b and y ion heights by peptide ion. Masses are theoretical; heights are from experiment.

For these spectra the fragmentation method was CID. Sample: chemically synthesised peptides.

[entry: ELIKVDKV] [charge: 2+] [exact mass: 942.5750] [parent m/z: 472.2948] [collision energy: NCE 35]
# Mass	relative abundance	Annotation
230.642	0.037	y4++
243.134	0.256	b2+
246.181	0.256	y2+
292.194	0.049	b5++
294.689	0.024	y5++
351.231	0.098	y6++
356.218	0.073	b3+
361.208	0.146	y3+
407.773	0.293	y7++
413.755	1.000	b7++
460.277	0.256	y4+
484.313	0.012	b4+
583.381	0.061	b5+
588.372	0.402	y5+
698.408	0.232	b6+
701.456	0.451	y6+
826.503	0.281	b7+

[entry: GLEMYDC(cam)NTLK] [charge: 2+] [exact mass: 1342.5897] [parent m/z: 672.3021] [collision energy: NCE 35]
# Mass	relative abundance	Annotation
260.197	0.070	y2+
300.155	0.279	b3+
361.245	0.070	y3+
375.676	0.023	y6++
431.196	0.186	b4+
457.208	0.093	y7++
475.287	0.233	y4+
522.728	0.163	y8++
587.249	0.651	y9++
594.259	0.419	b5+
635.318	0.233	y5+
643.791	0.047	y10++
709.286	0.140	b6+
750.345	0.930	y6+
869.317	0.349	b7+
913.408	1.000	y7+
983.360	0.023	b8+
1044.449	0.582	y8+
1084.407	0.070	b9+
1173.491	0.163	y9+
1197.491	0.186	b10+

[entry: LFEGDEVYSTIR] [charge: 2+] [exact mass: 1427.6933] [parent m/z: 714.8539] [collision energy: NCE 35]
# Mass	relative abundance	Annotation
261.160	0.160	b2+
288.203	0.040	y2+
389.251	0.120	y3+
390.202	0.110	b3+
447.224	0.030	b4+
476.283	0.550	y4+
562.251	0.120	b5+
584.778	0.250	y10++
639.346	1.000	y5+
658.312	0.230	y11++
691.293	0.110	b6+
738.414	0.370	y6+
790.362	0.320	b7+
867.457	0.300	y7+
953.425	0.210	b8+
982.484	0.160	y8+
1039.505	0.610	y9+
1040.457	0.310	b9+
1141.505	0.030	b10+
1168.548	0.780	y10+
1254.589	0.030	b11+
1315.616	0.020	y11+

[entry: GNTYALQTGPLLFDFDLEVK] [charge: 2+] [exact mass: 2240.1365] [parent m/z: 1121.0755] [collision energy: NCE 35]
# Mass	relative abundance	Annotation
375.224	0.031	y3+
436.183	0.010	b4+
488.308	0.082	y4+
507.220	0.031	b5+
603.335	0.268	y5+
620.304	0.093	b6+
668.363	0.010	y11++
748.362	0.062	b7+
750.403	0.134	y6+
811.427	0.010	y14++
849.410	0.165	b8+
865.430	0.268	y7+
867.969	0.041	y15++
903.488	0.021	y16++
906.432	0.082	b9+
985.019	0.072	y17++
1012.499	0.495	y8+
1125.583	0.021	y9+
1229.652	0.124	b12+
1238.667	0.021	y10+
1335.719	0.577	y11+
1376.721	0.072	b13+
1392.741	1.000	y12+
1491.748	0.052	b14+
1493.789	0.691	y13+
1621.847	0.206	y14+
1638.816	0.021	b15+
1734.931	0.113	y15+
1753.843	0.031	b16+
1805.968	0.072	y16+
1866.927	0.021	b17+
1995.970	0.031	b18+

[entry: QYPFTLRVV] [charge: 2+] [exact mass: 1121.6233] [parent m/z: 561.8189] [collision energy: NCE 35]
# Mass	relative abundance	Annotation
292.129	0.420	b2+
373.256	0.020	y3+
416.258	0.210	y7++
453.745	0.010	b7++
486.340	0.020	y4+
503.279	0.100	b8++
536.250	0.010	b4+
587.388	0.030	y5+
734.456	0.010	y6+
831.509	1.000	y7+
906.483	0.010	b7+

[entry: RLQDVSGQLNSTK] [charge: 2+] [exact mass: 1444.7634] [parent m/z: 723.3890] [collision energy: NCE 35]
# Mass	relative abundance	Annotation
248.160	0.065	y2+
270.192	0.021	b2+
335.193	0.129	y3+
398.251	0.086	b3+
442.733	0.021	b8++
449.235	0.129	y4+
499.275	0.054	b9++
513.278	1.000	b4+
556.296	0.032	b10++
562.320	0.129	y5+
599.812	0.075	b11++
612.346	0.312	b5+
690.378	0.065	y6+
699.378	0.226	b6+
747.400	0.065	y7+
756.400	0.065	b7+
834.432	0.194	y8+
884.458	0.516	b8+
933.500	0.764	y9+
997.543	0.484	b9+
1048.527	0.065	y10+
1111.585	0.365	b10+
1176.585	0.021	y11+
1198.617	0.204	b11+
1289.670	0.032	y12+
1299.665	0.183	b12+